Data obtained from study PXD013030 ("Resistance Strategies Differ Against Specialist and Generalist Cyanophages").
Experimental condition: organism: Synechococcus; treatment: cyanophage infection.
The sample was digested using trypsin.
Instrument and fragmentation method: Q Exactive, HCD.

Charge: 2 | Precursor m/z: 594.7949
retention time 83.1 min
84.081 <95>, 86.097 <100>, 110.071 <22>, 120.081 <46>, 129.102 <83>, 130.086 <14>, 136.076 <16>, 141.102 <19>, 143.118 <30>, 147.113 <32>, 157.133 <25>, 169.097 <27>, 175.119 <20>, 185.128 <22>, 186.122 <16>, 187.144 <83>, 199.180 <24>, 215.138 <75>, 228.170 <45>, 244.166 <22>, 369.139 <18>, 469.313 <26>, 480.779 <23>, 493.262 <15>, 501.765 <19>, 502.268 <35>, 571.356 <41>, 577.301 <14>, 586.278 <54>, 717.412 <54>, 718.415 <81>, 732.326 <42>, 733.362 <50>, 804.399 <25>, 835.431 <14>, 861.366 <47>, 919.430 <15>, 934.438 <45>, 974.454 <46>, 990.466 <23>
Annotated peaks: 86.097 = immonium L/I, 175.119 = y1, 187.144 = a2, 215.138 = b2, 586.278 = p-NH3++, 732.326 = y7, 861.366 = y8, 974.454 = y9
Assignment: TLLEGDDAAQR (very likely, 90%)
Modified residues: none; Mass error: -2.5 ppm; Bonds covered: 4 of 10; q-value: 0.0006; Measured neutral mass: 1187.575 Da